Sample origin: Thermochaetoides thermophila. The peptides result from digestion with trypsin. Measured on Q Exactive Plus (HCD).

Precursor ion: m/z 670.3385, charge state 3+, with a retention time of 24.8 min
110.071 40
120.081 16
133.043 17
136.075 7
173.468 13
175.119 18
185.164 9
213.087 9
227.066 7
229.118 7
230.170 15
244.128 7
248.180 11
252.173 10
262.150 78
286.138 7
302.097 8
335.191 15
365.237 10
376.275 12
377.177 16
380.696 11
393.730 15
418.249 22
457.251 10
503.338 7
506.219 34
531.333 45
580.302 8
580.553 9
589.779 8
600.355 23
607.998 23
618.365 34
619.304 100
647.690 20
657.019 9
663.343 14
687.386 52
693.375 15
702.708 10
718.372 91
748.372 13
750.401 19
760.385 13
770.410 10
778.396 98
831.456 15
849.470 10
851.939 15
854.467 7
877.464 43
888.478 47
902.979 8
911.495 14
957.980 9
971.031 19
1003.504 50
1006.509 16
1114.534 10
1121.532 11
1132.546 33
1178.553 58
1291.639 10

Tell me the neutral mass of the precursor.
2007.994 Da = 3 × (m/z − 1.00728).

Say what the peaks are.
175.119  y1
262.150  y2
377.177  y3
506.219  y4
619.304  y5
718.372  y6
831.456  y7
888.478  y8
1003.504  y9
1132.546  y10
418.249  b2
531.333  b3
618.365  b4
778.396  b5
877.464  b6
1006.509  b7
1121.532  b8
1178.553  b9
1291.639  b10
1114.534  y10-H2O
600.355  b4-H2O
760.385  b5-H2O
503.338  a3
750.401  a5
849.470  a6
229.118  int. VE
286.138  int. DGL
302.097  int. EDG
133.043  immonium C(cam)
230.170  cleaved tag

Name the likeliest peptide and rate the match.
[+229.1629]-TSISC[+57.0215]VEDGLVIEDSR [secure, 99%]

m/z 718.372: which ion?
The peak at m/z 718.372 belongs to y6, i.e. the last 6 residues (VIEDSR), charge 1+.